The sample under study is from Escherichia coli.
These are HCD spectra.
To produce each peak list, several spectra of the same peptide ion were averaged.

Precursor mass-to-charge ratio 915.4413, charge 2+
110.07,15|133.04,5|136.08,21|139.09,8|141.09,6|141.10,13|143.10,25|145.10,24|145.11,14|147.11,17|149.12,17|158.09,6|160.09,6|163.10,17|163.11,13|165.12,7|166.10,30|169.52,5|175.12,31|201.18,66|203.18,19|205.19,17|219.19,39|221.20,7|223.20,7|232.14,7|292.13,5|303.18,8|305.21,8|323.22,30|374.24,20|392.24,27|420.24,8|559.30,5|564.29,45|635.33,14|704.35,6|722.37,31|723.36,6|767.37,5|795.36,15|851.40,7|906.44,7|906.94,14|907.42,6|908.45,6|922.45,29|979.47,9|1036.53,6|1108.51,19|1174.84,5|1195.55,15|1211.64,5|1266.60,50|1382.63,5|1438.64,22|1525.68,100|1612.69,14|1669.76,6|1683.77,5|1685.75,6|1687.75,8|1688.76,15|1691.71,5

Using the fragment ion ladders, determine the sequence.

The precursor sits at m/z 915.4413 with charge 2+, so the neutral mass is 1828.868 Da.

The y series goes from the C-terminus, and its starting value is water plus a proton (19.018):
y1 175.12: +156.10 = R
y2 232.14: +57.02 = G
y3 303.18: +71.04 = A
y5 559.30: +256.12 = a gap consistent with Q + Q
y6 722.37: +163.07 = Y
y7 851.40: +129.03 = E
y8 922.45: +71.05 = A
y10 1195.55: +273.10 = a gap consistent with S + W
y11 1266.60: +71.05 = A
y13 1438.64: +172.04 = a gap consistent with D + G
Last y ion to whole peptide (MH+): 391.24 = S with the terminal +304.21

b series, N-terminal residue first, counted from a proton (1.007):
b1 392.24: +391.23 = S with the terminal +304.21
b3 564.29: +172.05 = a gap consistent with D + G
b4 635.33: +71.04 = A
b ion 795.36: +160.03 = a gap consistent with C + G
b ion 908.45: +113.09 = L/I
b ion 979.47: +71.02 = A
b ion 1108.51: +129.04 = E

Result: [iTRAQ8plex]-S<gap 172.05>A<gap 160.03>LAEY<gap 256.12>AGR, incomplete where a mass is shown. L is written for L/I.

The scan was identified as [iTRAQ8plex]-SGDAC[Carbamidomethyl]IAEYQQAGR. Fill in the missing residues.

GD weighs 172.048, for the gap of 172.05.
C[Carbamidomethyl] weighs 160.031, for the gap of 160.03.
QQ weighs 256.117, for the gap of 256.12.
The peptide's calculated mass is 1828.868 Da.

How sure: confident
Fragment ions:
1266.60: y11
564.29: b3
722.37: y6
175.12: y1
922.45: y8
392.24: b1
1438.64: y13
136.08: imm Y
1108.51: b8
795.36: b5
1195.55: y10
906.94: prec-NH3 2+
635.33: b4
979.47: b7
305.21: tag ion
303.18: y3
232.14: y2
851.40: y7
906.44: prec-H2O 2+
908.45: b6
723.36: y6 iso1
158.09: y1-NH3
559.30: y5
133.04: imm C(cam)
1382.63: b10-NH3
767.37: a5